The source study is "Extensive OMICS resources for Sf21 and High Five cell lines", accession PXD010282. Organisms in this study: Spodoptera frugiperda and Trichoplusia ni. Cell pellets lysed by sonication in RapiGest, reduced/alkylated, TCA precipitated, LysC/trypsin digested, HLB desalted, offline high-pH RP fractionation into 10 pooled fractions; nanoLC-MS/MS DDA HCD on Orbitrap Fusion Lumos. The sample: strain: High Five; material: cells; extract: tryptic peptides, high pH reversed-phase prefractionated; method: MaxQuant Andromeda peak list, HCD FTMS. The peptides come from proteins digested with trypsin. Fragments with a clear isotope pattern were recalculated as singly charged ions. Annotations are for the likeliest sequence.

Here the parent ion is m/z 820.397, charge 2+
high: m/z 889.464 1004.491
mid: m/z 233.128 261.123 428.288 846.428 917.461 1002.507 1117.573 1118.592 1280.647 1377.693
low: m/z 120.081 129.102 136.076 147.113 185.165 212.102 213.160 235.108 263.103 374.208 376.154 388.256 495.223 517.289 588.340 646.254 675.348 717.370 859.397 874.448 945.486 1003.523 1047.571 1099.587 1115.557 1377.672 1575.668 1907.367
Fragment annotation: y1 +K 147.11, y4 +AGL 388.26, y6 +AE 588.34, y7 +E 717.37, y8 +E 846.43, y9 +A 917.46, y10 +S 1004.49, y11 +I 1117.57, y12 +Y 1280.65, y13 +P 1377.69, b2 +FD 263.10, y1-H2O 129.10, a2 235.11, int PY-CO 233.13, int PY 261.12, int PYI 374.21, int DPY 376.15, immonium F 120.08, immonium Y 136.08
Proposed sequence: FDPYISAEEAEAGLK (near certain)
Chemical formula: C74H110N16O26; Monoisotopic mass: 1638.7777 Da; Matched intensity: 67%; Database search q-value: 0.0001; Source protein: DIS3-like exonuclease 2 (LOC113496386, A0A7E5VSR1); Taxon: Trichoplusia ni; Measured neutral mass: 1638.779 Da